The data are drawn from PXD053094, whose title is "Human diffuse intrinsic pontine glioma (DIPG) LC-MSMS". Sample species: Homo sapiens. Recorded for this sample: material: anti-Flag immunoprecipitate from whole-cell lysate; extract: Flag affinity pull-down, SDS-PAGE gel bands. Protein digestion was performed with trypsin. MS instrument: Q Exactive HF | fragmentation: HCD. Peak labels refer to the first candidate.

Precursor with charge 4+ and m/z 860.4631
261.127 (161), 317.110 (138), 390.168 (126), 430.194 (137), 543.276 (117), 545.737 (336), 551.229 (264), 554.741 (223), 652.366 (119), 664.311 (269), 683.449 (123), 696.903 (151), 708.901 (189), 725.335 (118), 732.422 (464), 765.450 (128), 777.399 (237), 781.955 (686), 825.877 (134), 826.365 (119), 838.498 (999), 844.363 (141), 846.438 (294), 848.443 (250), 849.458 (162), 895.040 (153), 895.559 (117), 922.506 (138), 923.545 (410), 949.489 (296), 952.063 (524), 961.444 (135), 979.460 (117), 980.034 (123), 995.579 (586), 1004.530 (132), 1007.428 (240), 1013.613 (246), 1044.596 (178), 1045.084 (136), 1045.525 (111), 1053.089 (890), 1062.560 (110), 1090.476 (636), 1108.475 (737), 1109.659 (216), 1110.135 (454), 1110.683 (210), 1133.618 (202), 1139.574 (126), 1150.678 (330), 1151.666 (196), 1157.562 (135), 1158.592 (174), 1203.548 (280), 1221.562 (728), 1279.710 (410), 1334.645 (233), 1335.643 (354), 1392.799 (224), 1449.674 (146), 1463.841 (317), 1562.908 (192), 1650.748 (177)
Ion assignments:
683.45  y6+
1013.61  y9+
1150.68  y10+
1279.71  y11+
1392.80  y12+
696.90  y12++
1463.84  y13+
732.42  y13++
1562.91  y14+
781.96  y14++
838.50  y15++
895.04  y16++
923.55  y17++
952.06  y18++
995.58  y19++
1053.09  y20++
261.13  b2+
390.17  b3+
844.36  b7+
1007.43  b8+
1108.48  b9+
554.74  b9++
1221.56  b10+
1334.65  b11+
1449.67  b12+
725.34  b12++
1650.75  b15+
825.88  b15++
826.37  b7-H2O+
1090.48  b9-H2O+
545.74  b9-H2O++
1157.56  b10-CH4SO+
1203.55  b10-H2O+
317.11  internal-DSGG
1335.64  b11+ isotope
Proposed sequence: M(ox)LEGPHYYTILDSGGIIVAIEHSSRPINVIK
ID confidence: high
Could also be: none in contention
Elemental formula: C155H248N40O46S; Monoisotopic mass: 3437.8017 Da; Bond coverage: 19 of 30; Protein: Sortilin (SORT1, Q99523); Position in protein: 518-548; Taxon: Homo sapiens; Stretches of unproven order: M1-L2, G4-Y7, S23-R25, P26-K31